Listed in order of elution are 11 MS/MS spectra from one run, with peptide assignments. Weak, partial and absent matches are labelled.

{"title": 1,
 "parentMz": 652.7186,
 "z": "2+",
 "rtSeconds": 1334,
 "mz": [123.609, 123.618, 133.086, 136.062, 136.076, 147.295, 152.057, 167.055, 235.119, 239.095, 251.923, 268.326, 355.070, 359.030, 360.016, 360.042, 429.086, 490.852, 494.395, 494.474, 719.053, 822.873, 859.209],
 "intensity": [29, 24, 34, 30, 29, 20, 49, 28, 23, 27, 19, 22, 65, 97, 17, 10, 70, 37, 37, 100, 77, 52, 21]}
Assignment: unknown

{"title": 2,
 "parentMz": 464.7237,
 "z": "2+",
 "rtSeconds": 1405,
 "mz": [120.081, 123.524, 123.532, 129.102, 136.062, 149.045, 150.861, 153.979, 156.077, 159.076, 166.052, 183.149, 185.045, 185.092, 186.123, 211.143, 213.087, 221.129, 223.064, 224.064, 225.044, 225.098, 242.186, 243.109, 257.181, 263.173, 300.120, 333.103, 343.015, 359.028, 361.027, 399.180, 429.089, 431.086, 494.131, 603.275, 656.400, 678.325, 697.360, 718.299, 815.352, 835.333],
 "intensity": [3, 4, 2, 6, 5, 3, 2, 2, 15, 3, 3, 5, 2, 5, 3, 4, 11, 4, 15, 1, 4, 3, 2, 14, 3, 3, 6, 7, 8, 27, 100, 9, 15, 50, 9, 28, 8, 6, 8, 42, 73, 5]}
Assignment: LPDSSSVSH (0.95)
Marked peaks:
y1+	156.077
y2+	243.109
y6+	603.275
y7+	718.299
y8+	815.352
b2+	211.143
y2-H2O+	225.098
a2+	183.149
internal PDS	300.120

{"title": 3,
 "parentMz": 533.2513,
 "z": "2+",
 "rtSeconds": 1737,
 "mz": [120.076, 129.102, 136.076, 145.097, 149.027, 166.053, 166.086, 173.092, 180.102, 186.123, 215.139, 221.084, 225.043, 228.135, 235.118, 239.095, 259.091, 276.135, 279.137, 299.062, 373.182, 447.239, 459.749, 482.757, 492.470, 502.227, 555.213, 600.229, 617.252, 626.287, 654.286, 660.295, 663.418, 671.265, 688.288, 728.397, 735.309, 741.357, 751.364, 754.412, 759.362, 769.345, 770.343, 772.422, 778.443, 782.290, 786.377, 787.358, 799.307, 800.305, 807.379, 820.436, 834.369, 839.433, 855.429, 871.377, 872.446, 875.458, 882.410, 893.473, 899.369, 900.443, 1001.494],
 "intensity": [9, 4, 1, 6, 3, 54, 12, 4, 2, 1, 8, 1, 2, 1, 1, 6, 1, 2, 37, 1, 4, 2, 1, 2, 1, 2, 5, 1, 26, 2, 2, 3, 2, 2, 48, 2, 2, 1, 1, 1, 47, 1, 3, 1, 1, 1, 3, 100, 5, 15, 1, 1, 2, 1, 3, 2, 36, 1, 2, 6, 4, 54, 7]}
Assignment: RTDEDAVLM(ox) (0.95)
Marked peaks:
y1+	166.053
y2+	279.137
b3+	373.182
b4+	502.227
b5+	617.252
b6+	688.288
b7+	787.358
b8+	900.443
y2-CH4SO+	215.139
b5-NH3+	600.229
b6-NH3+	671.265
b7-H2O+	769.345
a6+	660.295
a7+	759.362
a8+	872.446
Another precursor seems to contribute: TADDKKLQF [z=2] - y1+ 166.086, b2+ 173.092, y5+ 663.418, b7+ 772.422, y6+ 778.443, y7+ 893.473

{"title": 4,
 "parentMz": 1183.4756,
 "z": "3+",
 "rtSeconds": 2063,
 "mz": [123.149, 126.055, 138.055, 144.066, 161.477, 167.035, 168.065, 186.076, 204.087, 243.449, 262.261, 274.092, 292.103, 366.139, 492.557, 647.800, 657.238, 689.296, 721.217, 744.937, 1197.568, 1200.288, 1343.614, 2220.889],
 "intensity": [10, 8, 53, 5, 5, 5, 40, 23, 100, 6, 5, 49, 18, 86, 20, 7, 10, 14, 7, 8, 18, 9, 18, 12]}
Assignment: unknown

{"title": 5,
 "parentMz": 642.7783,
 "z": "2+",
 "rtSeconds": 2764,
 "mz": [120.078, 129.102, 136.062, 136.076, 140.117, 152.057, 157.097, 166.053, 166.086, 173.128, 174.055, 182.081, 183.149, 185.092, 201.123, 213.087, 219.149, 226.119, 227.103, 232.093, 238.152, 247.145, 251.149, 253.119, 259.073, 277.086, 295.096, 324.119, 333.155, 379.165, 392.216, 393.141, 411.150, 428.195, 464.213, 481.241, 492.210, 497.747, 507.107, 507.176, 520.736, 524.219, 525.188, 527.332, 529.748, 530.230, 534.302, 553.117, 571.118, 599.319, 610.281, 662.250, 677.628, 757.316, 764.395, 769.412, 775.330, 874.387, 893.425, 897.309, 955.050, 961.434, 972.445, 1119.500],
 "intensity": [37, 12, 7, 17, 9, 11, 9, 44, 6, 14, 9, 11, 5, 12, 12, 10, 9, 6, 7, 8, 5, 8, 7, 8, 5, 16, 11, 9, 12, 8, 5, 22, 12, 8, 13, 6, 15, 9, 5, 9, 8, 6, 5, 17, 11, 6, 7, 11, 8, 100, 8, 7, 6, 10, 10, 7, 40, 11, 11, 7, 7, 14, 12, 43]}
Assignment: (pyro)-QDPSVLHTEEM(ox) (0.99)
Marked peaks:
y1+	166.053
y2+	295.096
y4+	525.188
y5+	662.250
y6+	775.330
y7+	874.387
y8+	961.434
y9++	529.748
b3+	324.119
b4+	411.150
b10+	1119.500
y2-H2O+	277.086
y4-H2O+	507.176
y6-H2O+	757.316
y6-H2O++	379.165
y9-CH4SO++	497.747
y9-H2O++	520.736
b4-H2O+	393.141
b5-H2O+	492.210
b9-H2O+	972.445
internal LHTE	481.241
internal PSVLH	534.302

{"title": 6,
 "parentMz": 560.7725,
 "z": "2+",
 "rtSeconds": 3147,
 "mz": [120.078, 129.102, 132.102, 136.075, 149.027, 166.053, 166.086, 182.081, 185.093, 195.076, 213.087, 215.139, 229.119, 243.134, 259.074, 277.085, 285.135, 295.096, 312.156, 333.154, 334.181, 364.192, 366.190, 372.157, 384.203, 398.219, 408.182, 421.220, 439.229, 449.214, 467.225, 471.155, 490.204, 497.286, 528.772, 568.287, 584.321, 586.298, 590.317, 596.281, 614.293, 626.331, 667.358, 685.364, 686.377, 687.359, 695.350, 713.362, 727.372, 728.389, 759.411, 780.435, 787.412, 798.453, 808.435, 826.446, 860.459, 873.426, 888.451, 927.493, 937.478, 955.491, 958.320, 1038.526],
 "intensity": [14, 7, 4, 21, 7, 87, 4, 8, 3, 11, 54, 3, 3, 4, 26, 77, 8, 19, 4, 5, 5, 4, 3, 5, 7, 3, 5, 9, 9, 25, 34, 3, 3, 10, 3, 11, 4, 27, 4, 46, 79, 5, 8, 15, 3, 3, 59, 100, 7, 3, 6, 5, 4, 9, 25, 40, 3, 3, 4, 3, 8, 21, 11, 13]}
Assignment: ESLHFVIEM(ox) (0.95)
Marked peaks:
y1+	166.053
y2+	295.096
y3+	408.182
b4+	467.225
b5+	614.293
b6+	713.362
b7+	826.446
b8+	955.491
y2-H2O+	277.085
y5-CH4SO+	590.317
b3-H2O+	312.156
b4-H2O+	449.214
b5-H2O+	596.281
b6-H2O+	695.350
b7-H2O+	808.435
b8-H2O+	937.478
a4+	439.229
a5+	586.298
a6+	685.364
a7+	798.453
a8+	927.493
p-CH4SO++	528.772
internal IE-CO	215.139
internal IE	243.134
internal HF	285.135
internal HFV	384.203
internal LHF	398.219
internal LHFV	497.286

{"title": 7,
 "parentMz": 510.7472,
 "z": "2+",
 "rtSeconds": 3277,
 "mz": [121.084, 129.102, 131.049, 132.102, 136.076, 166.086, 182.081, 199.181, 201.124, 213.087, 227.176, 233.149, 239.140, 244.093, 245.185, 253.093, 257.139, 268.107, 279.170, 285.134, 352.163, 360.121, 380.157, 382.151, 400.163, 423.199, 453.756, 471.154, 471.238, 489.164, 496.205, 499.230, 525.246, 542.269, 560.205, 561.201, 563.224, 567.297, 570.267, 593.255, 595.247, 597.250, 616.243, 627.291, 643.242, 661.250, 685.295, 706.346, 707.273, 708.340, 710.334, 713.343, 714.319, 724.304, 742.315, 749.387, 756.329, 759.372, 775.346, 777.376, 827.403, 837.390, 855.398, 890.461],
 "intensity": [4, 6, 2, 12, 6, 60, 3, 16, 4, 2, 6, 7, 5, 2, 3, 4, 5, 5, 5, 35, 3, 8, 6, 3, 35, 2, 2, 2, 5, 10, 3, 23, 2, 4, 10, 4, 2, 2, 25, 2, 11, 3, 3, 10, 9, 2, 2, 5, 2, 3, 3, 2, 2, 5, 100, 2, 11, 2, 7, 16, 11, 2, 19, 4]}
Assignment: FHDVAGDIF (0.98)
Marked peaks:
y1+	166.086
y2+	279.170
b2+	285.134
b3+	400.163
b4+	499.230
b5+	570.267
b6+	627.291
b7+	742.315
b8+	855.398
b3-H2O+	382.151
b7-H2O+	724.304
b8-H2O+	837.390
a2+	257.139
a4+	471.238
a5+	542.269
a7+	714.319
a8+	827.403
internal AGD	244.093
internal HD	253.093
internal HDV	352.163
internal HDVA	423.199

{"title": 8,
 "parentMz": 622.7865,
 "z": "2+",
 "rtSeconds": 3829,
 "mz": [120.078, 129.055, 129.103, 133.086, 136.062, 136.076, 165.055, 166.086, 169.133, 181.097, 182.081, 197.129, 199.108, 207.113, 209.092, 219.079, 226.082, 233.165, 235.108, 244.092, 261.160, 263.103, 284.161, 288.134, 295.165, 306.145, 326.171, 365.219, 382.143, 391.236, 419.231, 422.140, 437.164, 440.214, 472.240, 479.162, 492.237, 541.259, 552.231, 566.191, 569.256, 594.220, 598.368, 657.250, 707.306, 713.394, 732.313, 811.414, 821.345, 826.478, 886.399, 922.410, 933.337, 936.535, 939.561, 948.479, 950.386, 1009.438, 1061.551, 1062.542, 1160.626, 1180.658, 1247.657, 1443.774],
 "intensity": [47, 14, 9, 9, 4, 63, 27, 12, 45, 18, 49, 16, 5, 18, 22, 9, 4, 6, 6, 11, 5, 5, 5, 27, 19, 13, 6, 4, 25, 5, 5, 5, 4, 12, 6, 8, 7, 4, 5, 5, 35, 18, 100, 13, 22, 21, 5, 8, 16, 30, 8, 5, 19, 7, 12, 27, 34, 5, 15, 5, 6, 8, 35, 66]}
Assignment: M(ox)AYPDLNEIY (0.98)
Marked peaks:
y1+	182.081
y2+	295.165
b2+	219.079
b3+	382.143
b5+	594.220
b6+	707.306
b7+	821.345
b8+	950.386
b8-CH4SO+	886.399
internal PDL	326.171
internal PDLN	440.214
internal PDLNE	569.256
imm Y	136.076

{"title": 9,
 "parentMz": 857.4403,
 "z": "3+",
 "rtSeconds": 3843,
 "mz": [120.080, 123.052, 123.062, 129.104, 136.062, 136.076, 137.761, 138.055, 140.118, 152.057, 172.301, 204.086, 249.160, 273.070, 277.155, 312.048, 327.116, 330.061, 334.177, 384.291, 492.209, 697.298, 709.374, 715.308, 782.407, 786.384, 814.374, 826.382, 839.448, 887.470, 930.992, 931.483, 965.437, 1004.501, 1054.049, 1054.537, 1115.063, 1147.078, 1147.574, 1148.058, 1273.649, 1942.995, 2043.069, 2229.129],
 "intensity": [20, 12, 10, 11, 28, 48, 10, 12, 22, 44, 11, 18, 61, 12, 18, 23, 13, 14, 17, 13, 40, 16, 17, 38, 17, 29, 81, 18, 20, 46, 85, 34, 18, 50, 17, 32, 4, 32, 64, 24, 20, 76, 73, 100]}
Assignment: no reliable match

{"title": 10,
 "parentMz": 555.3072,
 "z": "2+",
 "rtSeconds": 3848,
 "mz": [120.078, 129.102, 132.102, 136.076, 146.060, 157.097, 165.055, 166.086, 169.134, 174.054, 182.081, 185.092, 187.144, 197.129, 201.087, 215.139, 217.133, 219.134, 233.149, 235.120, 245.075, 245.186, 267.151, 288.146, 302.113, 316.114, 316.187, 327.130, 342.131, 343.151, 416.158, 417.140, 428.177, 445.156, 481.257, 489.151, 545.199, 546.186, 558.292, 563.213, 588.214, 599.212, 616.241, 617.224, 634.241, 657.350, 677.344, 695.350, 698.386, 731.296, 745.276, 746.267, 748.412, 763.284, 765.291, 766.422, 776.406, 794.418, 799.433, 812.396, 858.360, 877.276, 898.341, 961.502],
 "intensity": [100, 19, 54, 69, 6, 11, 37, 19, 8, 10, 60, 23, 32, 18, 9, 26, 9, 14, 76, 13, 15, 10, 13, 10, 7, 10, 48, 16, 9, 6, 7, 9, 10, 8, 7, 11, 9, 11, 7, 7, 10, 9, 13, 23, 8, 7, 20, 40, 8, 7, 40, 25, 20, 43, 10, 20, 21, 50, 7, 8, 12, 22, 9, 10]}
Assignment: HPALFEVPSL (0.95)
Marked peaks:
y1+	132.102
y2+	219.134
y3+	316.187
b2+	235.120
b6+	695.350
b7+	794.418
b3-H2O+	288.146
b6-H2O+	677.344
b7-H2O+	776.406
a7+	766.422
internal PALFE	558.292

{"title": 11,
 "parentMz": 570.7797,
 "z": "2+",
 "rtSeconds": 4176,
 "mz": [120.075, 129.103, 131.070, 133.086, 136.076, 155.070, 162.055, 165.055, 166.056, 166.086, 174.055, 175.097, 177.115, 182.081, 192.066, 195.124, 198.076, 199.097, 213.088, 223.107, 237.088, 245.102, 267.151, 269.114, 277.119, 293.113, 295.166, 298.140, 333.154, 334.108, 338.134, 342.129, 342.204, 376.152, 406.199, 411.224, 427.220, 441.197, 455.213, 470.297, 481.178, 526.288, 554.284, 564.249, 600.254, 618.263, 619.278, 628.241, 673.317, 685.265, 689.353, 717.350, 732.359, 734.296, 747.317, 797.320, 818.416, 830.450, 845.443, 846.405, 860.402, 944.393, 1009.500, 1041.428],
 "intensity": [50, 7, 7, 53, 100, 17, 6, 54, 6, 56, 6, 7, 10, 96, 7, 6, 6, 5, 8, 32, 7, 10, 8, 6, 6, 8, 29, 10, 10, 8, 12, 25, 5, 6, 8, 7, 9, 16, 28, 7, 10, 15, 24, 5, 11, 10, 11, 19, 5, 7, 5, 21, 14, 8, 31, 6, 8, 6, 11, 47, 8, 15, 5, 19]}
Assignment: VPDEIYELY (0.90)
Marked peaks:
y1+	182.081
y2+	295.166
b4+	441.197
b5+	554.284
b6+	717.350
b7+	846.405
y3-H2O+	406.199
a5+	526.288
a6+	689.353
internal PDE	342.129
internal PDEI	455.213
internal PDEIYE	747.317
imm Y	136.076

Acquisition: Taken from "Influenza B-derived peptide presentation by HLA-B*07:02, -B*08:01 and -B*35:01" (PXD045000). The sample was obtained from Homo sapiens. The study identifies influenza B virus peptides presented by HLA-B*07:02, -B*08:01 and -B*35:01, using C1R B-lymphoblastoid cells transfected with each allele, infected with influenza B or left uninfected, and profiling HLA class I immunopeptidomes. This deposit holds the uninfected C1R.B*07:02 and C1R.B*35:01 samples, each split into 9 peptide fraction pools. Experimental condition: strain: C1R.B*35:01; material: B-lymphoblastoid cells; genotype: transfected with HLA-B*35:01; treatment: uninfected; extract: HLA class I peptides immunopurified with W6/32 antibody; fraction: pool 5. Protease treatment was omitted before the peptides were measured. MS instrument: Q Exactive.